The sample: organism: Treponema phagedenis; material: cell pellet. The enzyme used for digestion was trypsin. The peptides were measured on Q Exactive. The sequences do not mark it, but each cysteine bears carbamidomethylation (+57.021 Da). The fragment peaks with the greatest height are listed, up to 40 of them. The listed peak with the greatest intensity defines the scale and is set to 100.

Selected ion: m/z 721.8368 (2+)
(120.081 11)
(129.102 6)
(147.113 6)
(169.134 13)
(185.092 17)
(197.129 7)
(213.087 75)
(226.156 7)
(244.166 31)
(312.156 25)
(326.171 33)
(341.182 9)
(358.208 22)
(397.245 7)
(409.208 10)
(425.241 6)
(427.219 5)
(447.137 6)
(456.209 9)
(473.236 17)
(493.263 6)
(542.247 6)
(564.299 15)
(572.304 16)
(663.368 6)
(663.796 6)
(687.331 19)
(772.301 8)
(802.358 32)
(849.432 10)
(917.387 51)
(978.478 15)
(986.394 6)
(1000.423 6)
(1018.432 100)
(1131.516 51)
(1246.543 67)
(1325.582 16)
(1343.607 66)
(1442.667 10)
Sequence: VPDLTDDDVDNPK
Match confidence: 0.99
PTMs: none; Formula: C60H95N15O26; Mass error: +1.2 ppm; Backbone bonds with an ion: 12 of 12; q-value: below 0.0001; From protein: Cytoplasmic filament protein A (cfpA, Q9RR47); Location: 276-288; Observed mass: 1441.659 Da; Stretches of unproven order: none
Assignments: {"1018.43": "y(9)", "213.09": "int(PD)", "1246.54": "y(11)", "1343.61": "y(12)", "1131.52": "y(10)", "917.39": "y(8)", "326.17": "int(PDL)", "802.36": "y(7)", "244.17": "y(2)", "312.16": "b(3)", "358.21": "y(3)", "687.33": "y(6)", "473.24": "y(4)", "185.09": "int(PD-CO)", "1325.58": "y(12)-H2O", "572.30": "y(5)", "169.13": "a(2)", "1442.67": "precursor", "341.18": "y(3)-NH3", "456.21": "y(4)-NH3", "397.25": "a(4)", "197.13": "b(2)", "226.16": "y(2)-H2O", "447.14": "int(TDDD)", "129.10": "y(1)-H2O", "542.25": "int(PDLTD)", "1000.42": "y(9)-H2O", "425.24": "b(4)", "147.11": "y(1)", "427.22": "int(PDLT)"}